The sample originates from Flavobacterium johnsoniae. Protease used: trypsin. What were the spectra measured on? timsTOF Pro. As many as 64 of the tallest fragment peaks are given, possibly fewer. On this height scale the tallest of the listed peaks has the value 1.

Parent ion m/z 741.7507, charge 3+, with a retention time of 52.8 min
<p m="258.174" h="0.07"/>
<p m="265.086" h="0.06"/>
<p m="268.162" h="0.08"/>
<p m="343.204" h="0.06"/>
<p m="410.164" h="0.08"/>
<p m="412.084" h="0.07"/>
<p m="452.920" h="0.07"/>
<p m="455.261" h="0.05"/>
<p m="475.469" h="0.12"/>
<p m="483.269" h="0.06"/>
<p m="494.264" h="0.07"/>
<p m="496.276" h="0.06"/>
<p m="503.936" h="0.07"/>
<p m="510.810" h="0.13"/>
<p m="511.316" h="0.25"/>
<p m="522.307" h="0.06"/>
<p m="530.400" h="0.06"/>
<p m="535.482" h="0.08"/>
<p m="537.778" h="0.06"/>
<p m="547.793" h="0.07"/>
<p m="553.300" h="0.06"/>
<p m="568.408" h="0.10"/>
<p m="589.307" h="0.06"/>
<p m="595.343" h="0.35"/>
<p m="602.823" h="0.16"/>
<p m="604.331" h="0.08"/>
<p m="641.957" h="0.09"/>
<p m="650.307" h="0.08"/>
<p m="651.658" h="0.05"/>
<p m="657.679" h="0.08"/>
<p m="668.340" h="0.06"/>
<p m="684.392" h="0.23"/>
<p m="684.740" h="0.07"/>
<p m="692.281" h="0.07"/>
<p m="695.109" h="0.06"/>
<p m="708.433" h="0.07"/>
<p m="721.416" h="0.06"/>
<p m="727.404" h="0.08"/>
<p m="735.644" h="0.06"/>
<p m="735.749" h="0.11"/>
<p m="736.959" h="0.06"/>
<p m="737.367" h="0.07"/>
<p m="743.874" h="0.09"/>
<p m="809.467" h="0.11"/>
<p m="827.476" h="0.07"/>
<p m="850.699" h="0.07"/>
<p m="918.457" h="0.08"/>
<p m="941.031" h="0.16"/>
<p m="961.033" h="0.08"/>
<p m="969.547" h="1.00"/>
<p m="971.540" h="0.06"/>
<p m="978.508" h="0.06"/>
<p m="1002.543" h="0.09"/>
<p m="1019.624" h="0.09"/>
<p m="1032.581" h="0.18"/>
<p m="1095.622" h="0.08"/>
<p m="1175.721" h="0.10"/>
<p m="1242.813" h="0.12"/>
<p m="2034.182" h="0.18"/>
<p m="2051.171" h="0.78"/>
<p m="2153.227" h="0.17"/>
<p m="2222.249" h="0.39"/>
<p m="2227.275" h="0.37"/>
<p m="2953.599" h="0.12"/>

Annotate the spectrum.
y(5) (595.343), y(6) +L (708.433), y(7) +T (809.467), y(9) +PL (1019.624), y(11) +GV (1175.721), y(15)(2+) (827.476), y(17)(2+) +NL (941.031), y(18)(2+) +G (969.547), y(19) +I (2051.171), y(19)(3+) (684.392), b(4) (343.204), b(11)(2+) (553.300), b(12)(2+) +V (602.823), y(18)-NH3(2+) (961.033), b(3)-H2O (268.162), b(9)-NH3 (918.457), precursor-H2O(3+) (735.749)

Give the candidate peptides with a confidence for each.
ATIGNLNNHIGVPLTLLSFTK, probability 99%